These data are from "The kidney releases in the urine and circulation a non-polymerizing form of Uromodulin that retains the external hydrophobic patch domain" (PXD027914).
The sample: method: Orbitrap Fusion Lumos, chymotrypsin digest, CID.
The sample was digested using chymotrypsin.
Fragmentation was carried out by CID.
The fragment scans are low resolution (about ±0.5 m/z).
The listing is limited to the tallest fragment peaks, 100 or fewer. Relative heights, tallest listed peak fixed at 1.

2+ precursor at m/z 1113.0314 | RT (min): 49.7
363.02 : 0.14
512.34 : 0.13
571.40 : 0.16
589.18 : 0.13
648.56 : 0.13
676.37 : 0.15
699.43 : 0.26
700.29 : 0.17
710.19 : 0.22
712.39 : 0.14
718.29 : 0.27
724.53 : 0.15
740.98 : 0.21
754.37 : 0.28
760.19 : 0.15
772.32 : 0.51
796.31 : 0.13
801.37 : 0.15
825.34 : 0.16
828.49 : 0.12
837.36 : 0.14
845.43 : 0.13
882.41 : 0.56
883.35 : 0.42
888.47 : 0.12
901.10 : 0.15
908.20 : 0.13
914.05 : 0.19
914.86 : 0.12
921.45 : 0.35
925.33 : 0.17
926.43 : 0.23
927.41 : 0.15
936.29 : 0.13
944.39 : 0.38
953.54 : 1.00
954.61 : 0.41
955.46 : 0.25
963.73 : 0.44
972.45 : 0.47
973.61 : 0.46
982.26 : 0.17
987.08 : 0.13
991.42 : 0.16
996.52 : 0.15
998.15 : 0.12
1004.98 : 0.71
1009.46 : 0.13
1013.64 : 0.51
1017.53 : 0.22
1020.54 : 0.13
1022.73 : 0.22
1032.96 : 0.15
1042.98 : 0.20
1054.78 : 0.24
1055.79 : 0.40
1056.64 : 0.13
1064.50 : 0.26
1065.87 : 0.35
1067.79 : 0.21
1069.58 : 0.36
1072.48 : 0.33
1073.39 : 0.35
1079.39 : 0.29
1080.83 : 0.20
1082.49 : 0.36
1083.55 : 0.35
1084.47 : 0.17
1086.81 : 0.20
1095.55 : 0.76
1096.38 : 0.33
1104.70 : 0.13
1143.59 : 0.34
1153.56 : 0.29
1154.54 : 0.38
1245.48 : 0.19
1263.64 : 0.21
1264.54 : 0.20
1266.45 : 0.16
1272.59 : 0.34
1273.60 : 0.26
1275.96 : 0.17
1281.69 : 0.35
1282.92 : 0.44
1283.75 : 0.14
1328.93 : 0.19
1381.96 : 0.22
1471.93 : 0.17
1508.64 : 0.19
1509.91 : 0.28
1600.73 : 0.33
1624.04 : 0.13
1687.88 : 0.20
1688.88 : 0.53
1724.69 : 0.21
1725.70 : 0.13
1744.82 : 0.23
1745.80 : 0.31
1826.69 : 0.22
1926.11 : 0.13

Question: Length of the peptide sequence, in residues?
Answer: The peptide is 22 residues long.

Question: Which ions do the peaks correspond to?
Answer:
- 754.37: y7
- 845.43: b9
- 882.41: y8
- 921.45: b19^2
- 926.43: b10-H2O
- 944.39: b10
- 953.54: y9
- 954.61: y9 isotope
- 991.42: y19^2
- 1064.50: y10-H2O
- 1072.48: b11
- 1082.49: y10
- 1143.59: b12
- 1153.56: y11
- 1272.59: b13
- 1273.60: b13 isotope
- 1281.69: y12
- 1508.64: y14
- 1600.73: b16
- 1687.88: b17
- 1724.69: y16
- 1725.70: y16 isotope
- 1744.82: b18
- 1745.80: b18 isotope

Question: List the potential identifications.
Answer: VGSGVTTDQVQAEAKESGPTTY, probability 0.99

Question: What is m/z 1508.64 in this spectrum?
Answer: m/z 1508.64 = y14; the last 14 residues (QVQAEAKESGPTTY), charge 1+.